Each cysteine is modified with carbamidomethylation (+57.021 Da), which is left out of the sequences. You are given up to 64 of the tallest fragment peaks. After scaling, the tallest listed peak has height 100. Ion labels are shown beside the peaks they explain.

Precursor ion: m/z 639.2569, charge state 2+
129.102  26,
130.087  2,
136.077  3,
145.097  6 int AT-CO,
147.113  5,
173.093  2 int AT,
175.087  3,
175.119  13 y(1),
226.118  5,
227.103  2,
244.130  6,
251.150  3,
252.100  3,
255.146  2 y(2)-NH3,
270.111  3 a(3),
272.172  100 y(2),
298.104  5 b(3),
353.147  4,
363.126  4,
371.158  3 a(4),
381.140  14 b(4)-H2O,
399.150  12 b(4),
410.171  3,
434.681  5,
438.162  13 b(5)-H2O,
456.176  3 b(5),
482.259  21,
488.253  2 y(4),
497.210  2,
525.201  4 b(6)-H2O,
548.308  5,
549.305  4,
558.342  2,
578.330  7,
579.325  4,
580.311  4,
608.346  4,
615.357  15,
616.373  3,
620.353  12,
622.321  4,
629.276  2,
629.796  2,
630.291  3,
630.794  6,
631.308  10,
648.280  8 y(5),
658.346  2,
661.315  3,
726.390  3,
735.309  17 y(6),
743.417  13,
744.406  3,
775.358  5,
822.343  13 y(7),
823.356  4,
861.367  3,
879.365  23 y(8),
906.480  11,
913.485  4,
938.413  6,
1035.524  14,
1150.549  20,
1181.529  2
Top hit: [Gln->pyro-Glu]-QDATGSSCTDPR (very high, 99%)
Mods: cyclisation to pyroglutamate on the N-terminus; Molecular formula: C48H76N16O23S; Intensity explained: 47%; Protein: C-type lectin domain-containing protein (A0A8C4DMR5); Residues: 114-125; Observed mass: 1276.499 Da

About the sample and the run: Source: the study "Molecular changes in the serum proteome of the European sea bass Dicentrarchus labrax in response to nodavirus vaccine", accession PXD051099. Taxonomy: Dicentrarchus labrax. The sample: material: blood serum. Enzymatic digestion was performed using trypsin. The mass spectrometer used for acquisition was Orbitrap Exploris 480.